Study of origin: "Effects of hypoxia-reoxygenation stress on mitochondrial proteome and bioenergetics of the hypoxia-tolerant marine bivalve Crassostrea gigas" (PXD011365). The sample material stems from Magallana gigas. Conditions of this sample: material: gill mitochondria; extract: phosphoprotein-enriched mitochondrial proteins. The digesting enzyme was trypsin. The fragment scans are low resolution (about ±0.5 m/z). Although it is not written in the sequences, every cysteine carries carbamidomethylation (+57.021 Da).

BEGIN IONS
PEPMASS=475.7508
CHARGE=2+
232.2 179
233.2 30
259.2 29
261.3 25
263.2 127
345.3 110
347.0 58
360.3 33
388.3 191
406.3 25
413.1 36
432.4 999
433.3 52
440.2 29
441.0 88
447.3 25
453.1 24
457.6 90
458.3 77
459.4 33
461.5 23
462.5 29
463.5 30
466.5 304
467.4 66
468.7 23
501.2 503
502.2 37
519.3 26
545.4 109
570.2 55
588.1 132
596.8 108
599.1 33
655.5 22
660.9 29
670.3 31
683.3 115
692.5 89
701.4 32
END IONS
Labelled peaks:
* 232.2 = y2+ +GR
* 345.3 = y3+ +L
* 432.4 = y4+ +S
* 545.4 = y5+ +I
* 692.5 = y6+ +F
* 259.2 = b2+ +EE
* 406.3 = b3+ +F
* 519.3 = b4+ +I
* 388.3 = b3-H2O+
* 501.2 = b4-H2O+
* 701.4 = b6-H2O+
* 466.5 = parent-H2O++
* 433.3 = y4+ isotope
* 502.2 = b4-H2O+ isotope
Call: EEFISLGR, probability 99%
Modified residues: none
Chemical formula: C42H67N11O14
Monoisotopic mass: 949.4869 Da
Precursor mass error: +0.2 ppm
Bonds covered: 5 of 7
Precursor neutral mass: 949.487 Da
Order not shown by the fragments: G7-R8